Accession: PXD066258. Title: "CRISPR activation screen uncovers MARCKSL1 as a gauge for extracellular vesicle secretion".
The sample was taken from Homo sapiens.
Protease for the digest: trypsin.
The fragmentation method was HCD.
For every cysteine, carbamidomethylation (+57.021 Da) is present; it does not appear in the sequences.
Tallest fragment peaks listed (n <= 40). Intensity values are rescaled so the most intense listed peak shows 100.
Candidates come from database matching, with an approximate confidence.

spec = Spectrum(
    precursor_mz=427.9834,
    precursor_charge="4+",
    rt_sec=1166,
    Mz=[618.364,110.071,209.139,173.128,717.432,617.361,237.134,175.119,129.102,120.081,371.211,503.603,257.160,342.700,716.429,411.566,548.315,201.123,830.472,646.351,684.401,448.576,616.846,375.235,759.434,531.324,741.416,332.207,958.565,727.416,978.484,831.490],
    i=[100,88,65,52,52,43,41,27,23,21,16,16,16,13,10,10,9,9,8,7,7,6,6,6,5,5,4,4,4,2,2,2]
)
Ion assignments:
m/z 110.071: imm(H)
m/z 173.128: a2
m/z 175.119: y1
m/z 120.081: imm(F)
m/z 503.603: y12 3+
m/z 257.160: y2-NH3
m/z 411.566: y10 3+
m/z 548.315: y9 2+
m/z 201.123: b2
m/z 830.472: y7
m/z 646.351: y5
m/z 616.846: y10 2+
m/z 759.434: y6
m/z 531.324: y4
m/z 958.565: y8
Top hit: SLFEHHKALDEKVR - secure
Mods: none
Monoisotopic mass: 1707.9057 Da
Mass error: -0.7 ppm
Intensity explained: 42%
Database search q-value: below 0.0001
Order taken from the database: S1-L2, F3-E4, E11-V13